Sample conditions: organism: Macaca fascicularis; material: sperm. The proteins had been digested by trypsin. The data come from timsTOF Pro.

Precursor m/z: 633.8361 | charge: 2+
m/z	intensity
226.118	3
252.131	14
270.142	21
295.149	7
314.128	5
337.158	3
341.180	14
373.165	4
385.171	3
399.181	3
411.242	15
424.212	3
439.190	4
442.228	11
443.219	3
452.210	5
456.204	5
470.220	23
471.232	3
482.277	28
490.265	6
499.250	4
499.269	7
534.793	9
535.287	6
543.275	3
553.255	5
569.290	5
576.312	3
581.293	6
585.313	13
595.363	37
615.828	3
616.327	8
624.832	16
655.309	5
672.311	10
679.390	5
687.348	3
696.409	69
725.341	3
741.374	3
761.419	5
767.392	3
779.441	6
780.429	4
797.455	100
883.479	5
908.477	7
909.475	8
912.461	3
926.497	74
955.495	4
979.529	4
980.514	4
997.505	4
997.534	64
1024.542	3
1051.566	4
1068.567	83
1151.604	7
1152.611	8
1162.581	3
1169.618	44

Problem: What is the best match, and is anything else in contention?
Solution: PTAAETTLAVHR
Chance of being right: 0.99

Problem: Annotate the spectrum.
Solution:
ion	m/z
b3-H2O	252.131
b3	270.142
y2-NH3	295.149
b4	341.180
int(TAAE)	373.165
y3	411.242
a5	442.228
b5-H2O	452.210
b5	470.220
y4	482.277
y9-H2O++	490.265
y9++	499.269
y10++	534.793
b6-H2O	553.255
y11-H2O++	576.312
y11++	585.313
y5	595.363
parent-H2O++	624.832
b7	672.311
y6-NH3	679.390
y6	696.409
b8-H2O	767.392
y7-H2O	779.441
y7-NH3	780.429
y7	797.455
y8-H2O	908.477
y8-NH3	909.475
y8	926.497
b10	955.495
y9-H2O	979.529
y9-NH3	980.514
y9	997.534
y10	1068.567
y11-H2O	1151.604
y11-H2O isotope	1152.611
y11	1169.618

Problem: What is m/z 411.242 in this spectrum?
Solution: mz=411.242; ion=y3; description=the last 3 residues (VHR), charge 1+